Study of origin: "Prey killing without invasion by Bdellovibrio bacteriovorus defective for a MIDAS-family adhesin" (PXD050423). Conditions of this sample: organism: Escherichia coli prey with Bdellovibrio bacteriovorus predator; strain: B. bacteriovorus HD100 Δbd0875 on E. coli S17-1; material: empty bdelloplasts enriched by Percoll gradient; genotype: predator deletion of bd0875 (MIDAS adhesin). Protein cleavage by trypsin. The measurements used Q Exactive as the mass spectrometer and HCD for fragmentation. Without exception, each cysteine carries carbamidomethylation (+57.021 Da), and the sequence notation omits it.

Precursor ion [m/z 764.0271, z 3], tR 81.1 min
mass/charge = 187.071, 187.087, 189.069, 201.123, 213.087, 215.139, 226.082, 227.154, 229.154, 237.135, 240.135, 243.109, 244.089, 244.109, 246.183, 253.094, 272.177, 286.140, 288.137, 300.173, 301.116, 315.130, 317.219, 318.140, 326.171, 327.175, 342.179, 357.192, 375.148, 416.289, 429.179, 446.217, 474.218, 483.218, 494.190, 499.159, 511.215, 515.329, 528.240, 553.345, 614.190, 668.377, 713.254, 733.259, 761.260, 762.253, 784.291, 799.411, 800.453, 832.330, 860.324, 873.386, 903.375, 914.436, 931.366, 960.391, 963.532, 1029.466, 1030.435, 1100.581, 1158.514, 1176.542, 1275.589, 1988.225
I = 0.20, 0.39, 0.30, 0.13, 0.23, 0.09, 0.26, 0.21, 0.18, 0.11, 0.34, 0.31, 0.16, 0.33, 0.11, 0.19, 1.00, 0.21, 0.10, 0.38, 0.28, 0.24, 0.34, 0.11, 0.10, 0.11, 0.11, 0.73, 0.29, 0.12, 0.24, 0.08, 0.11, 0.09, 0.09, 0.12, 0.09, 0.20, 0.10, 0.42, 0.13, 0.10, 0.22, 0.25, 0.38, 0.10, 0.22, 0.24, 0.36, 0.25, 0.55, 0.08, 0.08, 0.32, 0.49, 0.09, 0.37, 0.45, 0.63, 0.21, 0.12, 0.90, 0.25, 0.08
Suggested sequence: IWGMVGENQVFDDMDHVAVK
Confidence: 0.99
Elemental formula: C101H152N26O31S2 | Calculated monoisotopic mass: 2289.0558 Da | Precursor error: +1.6 ppm | Intensity explained: 43% | Cleavages seen: 12 of 19 | Termini: one end was not made by the enzyme | Stretches of unproven order: I1-W2, M4-Q9, V19-K20
Identified fragments:
| m/z | ion |
|---|---|
| 229.15 | y_2-NH3 |
| 246.18 | y_2 |
| 272.18 | a_2 |
| 286.14 | int VGE |
| 288.14 | int GMV |
| 300.17 | b_2 |
| 301.12 | int GEN |
| 317.22 | y_3 |
| 326.17 | y_6-NH3^2 |
| 342.18 | int NQV |
| 357.19 | b_3 |
| 375.15 | int WGM |
| 416.29 | y_4 |
| 474.22 | int WGMV |
| 499.16 | int DMDH |
| 553.35 | y_5 |
| 668.38 | y_6 |
| 799.41 | y_7 |
| 914.44 | y_8 |
| 1029.47 | y_9 |
| 1158.51 | y_10-H2O |
| 1176.54 | y_10 |
| 1275.59 | y_11 |